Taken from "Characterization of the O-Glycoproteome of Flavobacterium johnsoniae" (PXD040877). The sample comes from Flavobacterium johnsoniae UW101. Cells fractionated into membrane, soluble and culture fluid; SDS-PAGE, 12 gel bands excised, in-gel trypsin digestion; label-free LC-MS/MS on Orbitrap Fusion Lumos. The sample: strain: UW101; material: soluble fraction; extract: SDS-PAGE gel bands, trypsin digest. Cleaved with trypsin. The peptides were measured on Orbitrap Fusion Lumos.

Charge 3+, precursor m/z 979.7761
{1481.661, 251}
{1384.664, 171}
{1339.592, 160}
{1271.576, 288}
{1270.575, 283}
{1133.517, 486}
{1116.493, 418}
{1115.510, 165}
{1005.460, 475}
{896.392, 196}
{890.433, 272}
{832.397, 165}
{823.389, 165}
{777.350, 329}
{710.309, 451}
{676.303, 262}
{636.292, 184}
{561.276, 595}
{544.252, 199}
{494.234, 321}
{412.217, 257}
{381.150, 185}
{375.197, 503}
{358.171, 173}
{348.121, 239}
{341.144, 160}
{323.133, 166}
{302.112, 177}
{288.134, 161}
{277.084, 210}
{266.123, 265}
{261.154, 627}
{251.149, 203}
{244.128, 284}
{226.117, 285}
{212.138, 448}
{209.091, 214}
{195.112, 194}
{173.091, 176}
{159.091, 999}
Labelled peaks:
y2 +NK	261.154
y3 +N	375.197
y4 +W	561.276
y5 +D	676.303
y6 +T	777.350
y7 +L	890.433
y8 +D	1005.460
y9 +Q	1133.517
y10 +H	1270.575
b6	710.309
b7 +W	896.392
y2-NH3	244.128
y3-NH3	358.171
y4-NH3	544.252
y9-H2O	1115.510
y9-NH3	1116.493
y12-NH3	1481.661
b2-CH4SO	212.138
b4-CH4SO	412.217
b7-CH4SO	832.397
int(TA)	173.091
int(LH)	251.149
int(HQ)	266.123
int(M(+15.99)E)	277.084
int(WT)	288.134
int(DW)	302.112
int(M(+15.99)EA)	348.121
int(HQD)	381.150
int(DLHQ)	494.234
immonium W	159.091
y10 13C	1271.576
What it could be: {"KM(+15.99)EASFWTAEEIDLHQDLTDWNNK": "90%"}
Modified residues: oxidation on M2
Chemical formula: C129H189N33O44S
Calculated mass: 2936.3287 Da
Error: -7.6 ppm
Share of listed intensity explained: 86%
Cleavages seen: 11 of 23
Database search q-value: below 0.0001
Source protein: ribonucleoside-diphosphate reductase (Fjoh_0522, A5FMM1)
Position in protein: 31-54